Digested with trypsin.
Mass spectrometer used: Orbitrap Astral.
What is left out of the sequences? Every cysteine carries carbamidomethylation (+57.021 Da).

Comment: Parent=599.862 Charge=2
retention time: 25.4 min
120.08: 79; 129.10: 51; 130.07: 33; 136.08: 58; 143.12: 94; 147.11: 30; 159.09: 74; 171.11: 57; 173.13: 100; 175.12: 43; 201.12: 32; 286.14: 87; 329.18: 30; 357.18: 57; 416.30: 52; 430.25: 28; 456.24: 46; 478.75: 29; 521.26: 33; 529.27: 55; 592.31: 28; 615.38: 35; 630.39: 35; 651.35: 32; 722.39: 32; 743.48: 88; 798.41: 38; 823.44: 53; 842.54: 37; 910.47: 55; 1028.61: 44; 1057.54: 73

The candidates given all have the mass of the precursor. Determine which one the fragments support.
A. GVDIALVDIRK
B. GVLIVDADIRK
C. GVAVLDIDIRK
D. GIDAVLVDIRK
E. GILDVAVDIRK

The answer is D. Number of matched b and y ions: 5 for A, 2 for B, 2 for C, 10 for D and 5 for E.

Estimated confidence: 0.99
Explained peaks:
y1	147.11
y3	416.30
y5	630.39
y6	743.48
y7	842.54
y9	1028.61
b2	171.11
b3	286.14
b4	357.18
b5	456.24
y1-H2O	129.10
a2	143.12
a4	329.18